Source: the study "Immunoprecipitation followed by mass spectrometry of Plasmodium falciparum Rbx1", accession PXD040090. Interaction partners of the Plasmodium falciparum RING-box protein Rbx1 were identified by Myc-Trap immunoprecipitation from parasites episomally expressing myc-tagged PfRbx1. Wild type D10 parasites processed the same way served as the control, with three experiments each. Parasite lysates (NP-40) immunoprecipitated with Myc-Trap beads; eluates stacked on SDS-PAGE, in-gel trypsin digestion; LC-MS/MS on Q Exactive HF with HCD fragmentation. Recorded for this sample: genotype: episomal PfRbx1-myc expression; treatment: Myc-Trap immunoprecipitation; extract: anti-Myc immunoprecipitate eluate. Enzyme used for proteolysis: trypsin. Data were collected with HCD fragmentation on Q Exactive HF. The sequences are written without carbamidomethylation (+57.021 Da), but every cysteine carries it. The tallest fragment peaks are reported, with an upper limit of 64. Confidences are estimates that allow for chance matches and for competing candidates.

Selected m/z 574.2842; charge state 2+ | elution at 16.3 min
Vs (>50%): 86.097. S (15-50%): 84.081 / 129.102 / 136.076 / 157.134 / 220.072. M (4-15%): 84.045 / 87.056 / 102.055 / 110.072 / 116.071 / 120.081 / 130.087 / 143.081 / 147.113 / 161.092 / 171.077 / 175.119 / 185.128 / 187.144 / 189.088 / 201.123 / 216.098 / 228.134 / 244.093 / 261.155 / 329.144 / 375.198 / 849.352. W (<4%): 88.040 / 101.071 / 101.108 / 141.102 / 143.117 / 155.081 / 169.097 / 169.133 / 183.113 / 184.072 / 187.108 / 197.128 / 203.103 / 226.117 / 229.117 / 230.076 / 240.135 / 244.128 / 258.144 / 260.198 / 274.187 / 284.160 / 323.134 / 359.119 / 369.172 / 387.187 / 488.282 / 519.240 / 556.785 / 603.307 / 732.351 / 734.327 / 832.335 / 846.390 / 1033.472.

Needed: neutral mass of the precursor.
M = (m/z − 1.00728) × 2 = 1146.554 Da.

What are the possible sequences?
STINEDINNK
Assignment confidence: near certain

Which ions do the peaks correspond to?
147.113 = y1 | 261.155 = y2 | 375.198 = y3 | 488.282 = y4 | 603.307 = y5 | 732.351 = y6 | 846.390 = y7 | 189.088 = b2 | 129.102 = y1-H2O | 130.087 = y1-NH3 | 244.128 = y2-NH3 | 171.077 = b2-H2O | 284.160 = b3-H2O | 161.092 = a2 | 359.119 = internal NED | 84.045 = imm(E-H2O) | 84.081 = imm(K-NH3) | 86.097 = imm(L/I) | 87.056 = imm(N) | 88.040 = imm(D) | 101.108 = imm(K) | 102.055 = imm(E)

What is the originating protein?
Protein SEY1 homolog (SEY1, Q8ILT5), residues 702 to 711.

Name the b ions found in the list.
b2.

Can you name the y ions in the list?
y1, y2, y3, y4, y5, y6 and y7.